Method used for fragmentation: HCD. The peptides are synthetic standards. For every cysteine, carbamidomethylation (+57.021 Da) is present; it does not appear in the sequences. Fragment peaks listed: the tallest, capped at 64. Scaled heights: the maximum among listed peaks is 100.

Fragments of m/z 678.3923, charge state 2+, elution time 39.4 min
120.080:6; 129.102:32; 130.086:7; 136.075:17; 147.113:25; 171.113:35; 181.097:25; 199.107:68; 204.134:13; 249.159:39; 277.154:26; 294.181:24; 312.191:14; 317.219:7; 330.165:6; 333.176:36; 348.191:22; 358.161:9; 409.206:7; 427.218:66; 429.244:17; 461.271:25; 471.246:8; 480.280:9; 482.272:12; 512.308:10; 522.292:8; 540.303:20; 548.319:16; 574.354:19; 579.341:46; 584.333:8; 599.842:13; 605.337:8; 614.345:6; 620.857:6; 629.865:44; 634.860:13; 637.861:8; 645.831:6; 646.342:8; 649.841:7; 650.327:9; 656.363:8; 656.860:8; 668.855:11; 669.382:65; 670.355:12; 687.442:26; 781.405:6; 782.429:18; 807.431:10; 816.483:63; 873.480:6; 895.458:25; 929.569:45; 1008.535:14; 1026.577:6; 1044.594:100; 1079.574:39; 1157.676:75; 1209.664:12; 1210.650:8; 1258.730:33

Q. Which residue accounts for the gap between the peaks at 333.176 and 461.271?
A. Taking the difference yields 128.095, in agreement with lysine (K), residue mass 128.095.

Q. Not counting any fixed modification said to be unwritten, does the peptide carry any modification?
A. None to report.

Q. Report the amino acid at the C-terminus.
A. Residue: lysine (K).

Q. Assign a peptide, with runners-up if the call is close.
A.
1. PTIDIEILKGEK [confident]

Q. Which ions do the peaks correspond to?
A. y1 (147.113); y3 (333.176); y4 (461.271); y5 (574.354); y6 (687.442); y7 (816.483); y8 (929.569); y9 (1044.594); y10 (1157.676); y10^2 (579.341); y11 (1258.730); y11^2 (629.865); b2 (199.107); b3 (312.191); b4 (427.218); b5 (540.303); b7 (782.429); b9^2 (512.308); b11 (1209.664); b11^2 (605.337); y1-H2O (129.102); y1-NH3 (130.086); y9-H2O (1026.577); y11-H2O^2 (620.857); b2-H2O (181.097); b3-H2O (294.181); b4-H2O (409.206); b5-H2O (522.292); a2 (171.113); precursor-H2O^2 (669.382); internal TID (330.165); internal DIE (358.161); internal IDIE (471.246)